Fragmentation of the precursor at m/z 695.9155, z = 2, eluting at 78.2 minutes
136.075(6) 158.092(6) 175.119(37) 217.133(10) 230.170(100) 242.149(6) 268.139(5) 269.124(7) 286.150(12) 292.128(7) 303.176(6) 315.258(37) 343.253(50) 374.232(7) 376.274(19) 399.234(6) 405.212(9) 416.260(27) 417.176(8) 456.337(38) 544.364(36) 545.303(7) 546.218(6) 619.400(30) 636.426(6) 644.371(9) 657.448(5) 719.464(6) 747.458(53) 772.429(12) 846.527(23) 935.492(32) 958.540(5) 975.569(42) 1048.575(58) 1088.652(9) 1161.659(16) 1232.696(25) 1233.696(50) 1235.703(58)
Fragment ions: 175.119 [y1], 303.176 [y2], 416.260 [y3], 545.303 [y4], 644.371 [y5], 772.429 [y6], 935.492 [y7], 1048.575 [y8], 343.253 [b1], 456.337 [b2], 619.400 [b3], 747.458 [b4], 846.527 [b5], 975.569 [b6], 1088.652 [b7], 158.092 [y1-NH3], 286.150 [y2-NH3], 399.234 [y3-NH3], 958.540 [b6-NH3], 315.258 [a1], 719.464 [a4], 242.149 [LQ internal], 292.128 [YQ internal], 405.212 [LYQ internal], 136.075 [immonium Y], 230.170 [tag ion]
Top hit: [+229.1629]-ILYQVELQR
Conf.: almost certain, 99%
Modified residues: a TMT 6/10/11-plex tag on the N-terminus; Mass error: -1.3 ppm; Explained intensity: 71%; Taxon: Drosophila melanogaster; Precursor neutral mass: 1389.816 Da

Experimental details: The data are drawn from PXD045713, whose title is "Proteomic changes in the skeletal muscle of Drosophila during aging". This sample is of Drosophila melanogaster origin. Conditions of this sample: run type: fraction series; strain: w1118; material: thorax (skeletal muscle), male; mixed conditions: age 1 week and 8 weeks; fraction: 5. Proteolytic enzyme: trypsin. Setup: Orbitrap Fusion, HCD.